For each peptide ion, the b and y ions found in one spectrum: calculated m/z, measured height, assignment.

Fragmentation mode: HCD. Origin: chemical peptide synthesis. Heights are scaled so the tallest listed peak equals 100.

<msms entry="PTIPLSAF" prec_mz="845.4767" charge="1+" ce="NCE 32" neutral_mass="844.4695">
<masses>166.09 199.11 312.19 324.16 409.24 437.24 522.33 534.29 647.38</masses>
<heights>9 17 10 10 11 6 5 100 9</heights>
<annotation>"y1" "b2" "b3" "y3" "b4" "y4" "b5" "y5" "y6"</annotation>
</msms>

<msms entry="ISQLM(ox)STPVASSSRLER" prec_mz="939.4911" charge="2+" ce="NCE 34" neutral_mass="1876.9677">
<masses>175.12 329.18 417.25 442.27 551.30 601.83 645.34 882.95 1101.60 1289.68</masses>
<heights>100 62 12 25 75 12 25 12 62 25</heights>
<annotation>"y1" "b3" "y3" "b4" "y10++" "y11++" "y12++" "y16++" "y10" "y12"</annotation>
</msms>

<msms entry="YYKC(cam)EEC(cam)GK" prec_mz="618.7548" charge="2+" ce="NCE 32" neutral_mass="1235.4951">
<masses>147.11 204.13 327.13 364.16 455.69 493.21 537.22 615.26 622.25 782.28 910.38 1033.38 1073.44</masses>
<heights>8 13 5 22 65 13 48 9 21 100 81 4 21</heights>
<annotation>"y1" "y2" "b2" "y3" "y7++" "y4" "y8++" "b4" "y5" "y6" "y7" "b7" "y8"</annotation>
</msms>

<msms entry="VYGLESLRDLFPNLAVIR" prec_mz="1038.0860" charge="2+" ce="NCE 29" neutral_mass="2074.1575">
<masses>175.12 263.14 288.20 320.16 387.27 458.31 713.93 757.45 782.49 809.44 821.97 844.95 894.49 907.02 918.50 929.56 988.55 1033.53 1042.64 1146.62 1293.68 1504.78 1617.86 1787.97 1901.05</masses>
<heights>78 7 16 21 7 9 18 100 57 28 8 13 16 13 9 38 9 67 79 21 54 7 11 12 36</heights>
<annotation>"y1" "b2" "y2" "b3" "y3" "y4" "y12++" "y13++" "y7" "b14++" "y14++" "b15++" "b16++" "y16++" "b8" "y8" "y17++" "b9" "y9" "b10" "b11" "b13" "b14" "b16" "b17"</annotation>
</msms>

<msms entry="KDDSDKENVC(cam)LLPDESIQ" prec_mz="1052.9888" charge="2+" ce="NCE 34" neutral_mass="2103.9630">
<masses>147.08 244.13 260.16 347.19 359.16 446.19 476.24 561.22 596.25 652.79 688.31 689.31 709.34 801.40 815.37 818.35 879.90 923.41 931.43 932.40 1031.46 1191.49 1304.58 1417.66</masses>
<heights>94 13 40 5 18 9 5 29 8 10 100 39 9 17 5 13 3 4 4 19 36 13 21 40</heights>
<annotation>"y1" "b2" "y2" "y3" "b3" "b4" "y4" "b5" "b10++" "b11++" "y6" "b6" "b12++" "y7" "b14++" "b7" "b15++" "b16++" "y16++" "b8" "b9" "b10" "b11" "b12"</annotation>
</msms>

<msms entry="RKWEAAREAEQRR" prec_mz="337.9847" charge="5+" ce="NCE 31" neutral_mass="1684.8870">
<masses>143.11 166.11 175.12 230.14 236.14 285.20 294.66 300.17 300.67 315.51 330.18 331.22 336.18 339.18 343.19 362.86 366.86 371.70 394.70 405.88 467.90 471.28 508.27 514.28 543.79 549.79 608.31 614.32 788.40</masses>
<heights>3 1 61 82 14 40 6 4 5 3 31 2 3 16 6 77 4 3 19 100 8 8 3 8 4 3 5 4 2</heights>
<annotation>"b2++" "y2++" "y1" "y3++" "b3++" "b2" "y4++" "b7+++" "b4++" "y7+++" "y5++" "y2" "b5++" "y8+++" "b8+++" "y9+++" "b9+++" "b6++" "y6++" "y10+++" "y11+++" "b3" "y8++" "b8++" "y9++" "b9++" "y10++" "b10++" "y6"</annotation>
</msms>

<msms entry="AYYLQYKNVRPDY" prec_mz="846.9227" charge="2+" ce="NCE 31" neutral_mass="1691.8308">
<masses>235.11 297.11 394.16 398.17 446.24 511.26 527.77 550.26 591.80 639.31 648.34 649.33 650.35 729.87 756.39 763.37 802.38 811.40 891.47 1044.51 1054.53 1143.58 1182.59 1295.67 1299.68 1458.74</masses>
<heights>71 1 19 100 1 18 3 21 8 10 28 12 10 29 13 34 4 8 37 2 52 2 42 22 4 9</heights>
<annotation>"b2" "y2" "y3" "b3" "y7++" "b4" "y8++" "y4" "y9++" "b5" "y10++" "y5" "b10++" "y11++" "b12++" "y6" "b6" "y12++" "y7" "b8" "y8" "b9" "y9" "y10" "b10" "y11"</annotation>
</msms>

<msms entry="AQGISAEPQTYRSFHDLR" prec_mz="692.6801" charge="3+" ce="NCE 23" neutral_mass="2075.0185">
<masses>200.10 257.12 288.20 370.21 457.24 657.32 710.36 774.88 810.40 853.92 894.92 910.46 938.97</masses>
<heights>27 14 10 11 2 2 17 8 17 83 5 11 100</heights>
<annotation>"b2" "b3" "y2" "b4" "b5" "b7" "y11++" "y12++" "y13++" "y14++" "b16++" "y15++" "y16++"</annotation>
</msms>

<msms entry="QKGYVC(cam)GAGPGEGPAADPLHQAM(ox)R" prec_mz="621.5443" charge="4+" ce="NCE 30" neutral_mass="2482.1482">
<masses>175.12 329.66 393.19 397.19 408.20 432.71 434.73 492.24 521.25 521.58 527.76 538.25 540.59 563.28 576.31 611.80 631.29 636.62 640.31 658.31 704.84 733.35 736.34 781.87 793.37 810.38 845.90 864.40 868.45 874.41 921.42 983.47 1054.51</masses>
<heights>5 19 8 4 13 4 62 8 25 74 13 3 24 19 4 56 4 3 100 21 17 48 5 53 11 35 4 17 46 6 26 12 10</heights>
<annotation>"y1" "y5++" "y3" "b7++" "y11+++" "b8++" "y7++" "y8++" "y4" "y15+++" "y9++" "b11++" "y16+++" "y10++" "b5" "y11++" "b13++" "y19+++" "y12++" "y5" "y13++" "y14++" "b6" "y15++" "b7" "y16++" "y17++" "b8" "y7" "y18++" "b9" "y8" "y9"</annotation>
</msms>

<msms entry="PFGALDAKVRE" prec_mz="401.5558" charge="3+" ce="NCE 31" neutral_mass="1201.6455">
<masses>148.06 245.13 266.17 301.68 302.15 304.16 359.20 373.19 403.23 415.74 451.26 479.77 486.27 531.32 553.30 601.30 602.36 717.39 830.47 901.51 958.53</masses>
<heights>1 18 15 80 19 15 17 23 100 35 22 82 10 42 59 13 54 73 22 9 14</heights>
<annotation>"y1" "b2" "y4++" "y5++" "b3" "y2" "y6++" "b4" "y3" "y7++" "y8++" "y9++" "b5" "y4" "y10++" "b6" "y5" "y6" "y7" "y8" "y9"</annotation>
</msms>

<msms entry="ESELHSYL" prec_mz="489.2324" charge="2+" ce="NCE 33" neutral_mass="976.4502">
<masses>132.10 217.08 295.17 342.15 519.26 596.27 632.34 683.30 761.38 846.36 848.41</masses>
<heights>100 9 8 5 22 5 14 8 10 3 8</heights>
<annotation>"y1" "b2" "y2" "b6++" "y4" "b5" "y5" "b6" "y6" "b7" "y7"</annotation>
</msms>

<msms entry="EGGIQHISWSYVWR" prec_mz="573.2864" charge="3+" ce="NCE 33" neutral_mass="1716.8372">
<masses>175.12 187.07 230.64 244.09 312.17 357.18 361.20 460.27 617.31 622.29 623.33 710.36 735.38 766.39 794.90 822.41 896.44 983.47 1096.56 1233.62</masses>
<heights>26 2 4 4 8 1 56 81 7 5 82 100 4 4 6 4 26 36 12 2</heights>
<annotation>"y1" "b2" "y3++" "b3" "y4++" "b4" "y2" "y3" "y9++" "b6" "y4" "y5" "b7" "y12++" "y13++" "b8" "y6" "y7" "y8" "y9"</annotation>
</msms>

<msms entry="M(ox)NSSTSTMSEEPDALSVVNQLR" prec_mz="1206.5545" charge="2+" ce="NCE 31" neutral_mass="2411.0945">
<masses>175.12 262.09 288.20 349.12 416.26 436.15 530.30 537.20 629.37 728.44 815.47 856.32 999.59 1211.67 1340.72 1469.76 1556.79 1687.83 1788.88 1875.91 1976.96</masses>
<heights>15 25 8 16 6 4 16 4 22 11 31 3 18 100 29 15 39 26 10 9 4</heights>
<annotation>"y1" "b2" "y2" "b3" "y3" "b4" "y4" "b5" "y5" "y6" "y7" "b8" "y9" "y11" "y12" "y13" "y14" "y15" "y16" "y17" "y18"</annotation>
</msms>

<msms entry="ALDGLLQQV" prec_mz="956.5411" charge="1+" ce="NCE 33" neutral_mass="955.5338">
<masses>118.09 185.13 246.14 300.16 357.18 374.20 470.26 487.29 583.34 600.37 711.40 839.46</masses>
<heights>4 14 19 9 100 8 67 3 15 2 6 3</heights>
<annotation>"y1" "b2" "y2" "b3" "b4" "y3" "b5" "y4" "b6" "y5" "b7" "b8"</annotation>
</msms>